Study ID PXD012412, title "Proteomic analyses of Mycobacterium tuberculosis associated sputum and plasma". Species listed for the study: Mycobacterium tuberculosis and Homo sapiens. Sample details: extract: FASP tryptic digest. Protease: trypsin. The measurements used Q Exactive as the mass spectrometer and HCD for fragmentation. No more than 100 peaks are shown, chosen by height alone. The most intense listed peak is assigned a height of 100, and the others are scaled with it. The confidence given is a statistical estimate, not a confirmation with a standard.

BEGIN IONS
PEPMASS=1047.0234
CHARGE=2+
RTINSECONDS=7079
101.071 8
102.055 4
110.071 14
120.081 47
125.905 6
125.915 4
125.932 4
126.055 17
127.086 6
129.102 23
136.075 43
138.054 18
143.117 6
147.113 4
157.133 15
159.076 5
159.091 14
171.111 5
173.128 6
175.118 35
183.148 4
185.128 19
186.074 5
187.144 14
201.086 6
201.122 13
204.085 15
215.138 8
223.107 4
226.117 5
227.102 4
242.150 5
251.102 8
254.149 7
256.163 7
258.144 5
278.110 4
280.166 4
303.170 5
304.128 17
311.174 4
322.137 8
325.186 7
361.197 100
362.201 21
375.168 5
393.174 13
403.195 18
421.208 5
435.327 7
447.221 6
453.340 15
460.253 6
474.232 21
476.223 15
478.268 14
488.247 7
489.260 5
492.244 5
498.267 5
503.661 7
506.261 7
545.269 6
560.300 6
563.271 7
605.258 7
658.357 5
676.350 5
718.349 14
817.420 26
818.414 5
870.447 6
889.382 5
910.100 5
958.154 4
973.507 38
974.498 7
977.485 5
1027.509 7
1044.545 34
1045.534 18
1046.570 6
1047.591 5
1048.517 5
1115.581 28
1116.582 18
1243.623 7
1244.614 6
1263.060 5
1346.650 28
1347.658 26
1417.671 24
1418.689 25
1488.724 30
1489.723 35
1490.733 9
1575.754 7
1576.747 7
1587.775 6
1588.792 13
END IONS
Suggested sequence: ALASYVAACQAAGVVIEDWR (confidence 99%)
Modified residues: none; Chemical formula: C93H145N25O28S; Precursor mass error: -4.3 ppm; Cleavages seen: 16 of 19; From protein: IgGFc-binding protein (FCGBP, Q9Y6R7); Protein's organism: Homo sapiens
Matched peaks:
101.071	Q immonium
102.055	E immonium
136.075	Y immonium
143.117	int VA-CO
157.133	a2+
159.076	int AS
159.091	W immonium
171.111	int VA
175.118	y1+
185.128	b2+
223.107	int SY-CO
242.150	int VAA
251.102	int SY
256.163	b3+
304.128	int ASY-H2O
322.137	int ASY
325.186	b4-H2O+
361.197	y2+
362.201	y2+ isotope
421.208	int ASYV
476.223	y3+
478.268	a5+
488.247	b5-H2O+
506.261	b5+
605.258	y4+
658.357	b7-H2O+
718.349	y5+
817.420	y6+
973.507	y8+
1027.509	y9-NH3+
1044.545	y9+
1115.581	y10+
1116.582	y10+ isotope
1243.623	y11+
1346.650	y12+
1347.658	y12+ isotope
1417.671	y13+
1488.724	y14+
1489.723	y14+ isotope
1490.733	y14+ 2nd isotope
1587.775	y15+